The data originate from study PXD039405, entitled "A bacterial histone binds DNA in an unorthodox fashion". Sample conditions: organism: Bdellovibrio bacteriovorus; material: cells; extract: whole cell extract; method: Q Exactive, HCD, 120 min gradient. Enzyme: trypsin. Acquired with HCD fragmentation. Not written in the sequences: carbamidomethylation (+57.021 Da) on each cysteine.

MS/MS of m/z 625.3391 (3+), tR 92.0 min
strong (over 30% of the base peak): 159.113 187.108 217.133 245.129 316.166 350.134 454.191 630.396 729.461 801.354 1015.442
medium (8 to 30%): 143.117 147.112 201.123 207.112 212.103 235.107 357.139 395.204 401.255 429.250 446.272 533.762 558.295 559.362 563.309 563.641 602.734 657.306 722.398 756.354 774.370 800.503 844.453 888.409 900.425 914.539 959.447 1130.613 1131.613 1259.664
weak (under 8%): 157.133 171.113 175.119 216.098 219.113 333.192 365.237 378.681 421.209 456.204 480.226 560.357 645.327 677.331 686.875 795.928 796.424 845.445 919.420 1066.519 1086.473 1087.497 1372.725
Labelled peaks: 147.112 y1 +K | 446.272 y4 +NGK | 559.362 y5 +L | 630.396 y6 +A | 729.461 y7 +V | 365.237 y7++ | 800.503 y8 +A | 914.539 y9 +N | 1130.613 y11 +SE | 1259.664 y12 +E | 1372.725 y13 +L | 686.875 y13++ | 722.398 y14++ +A | 795.928 y15++ +F | 844.453 y16++ +P | 563.309 y16+++ | 187.108 b2 +SV | 429.250 y4-NH3 | 159.113 a2 | 316.166 int(PFA) | 558.295 int(PFALE) | 645.327 int(PFALES) | 563.641 y16+++ M+1 | 796.424 y15++ M+1 | 1131.613 y11 M+1
Proposed peptide: SVPFALESENAVALNGKK
Match probability: 99%
Molecular formula: C83H136N22O27; Theoretical neutral mass: 1872.9945 Da; Error: +0.5 ppm; Intensity explained: 50%; Bonds covered: 13 of 17; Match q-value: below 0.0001; Source protein: Cell wall surface anchor family protein (B9G79_04875, A0A1Z3N669); Residues: 161-178; Protein's organism: Bdellovibrio bacteriovorus; Precursor neutral mass: 1872.995 Da; Order taken from the database: S1-V2, S8-E9, N15-K17
Looks chimeric with: YADVGSFDYGR, 2+, precursor 625.28. Ions: 175.119 y1 | 235.107 b2 | 350.134 b3 | 395.204 y3 | 801.354 y7 | 900.425 y8 | 1015.442 y9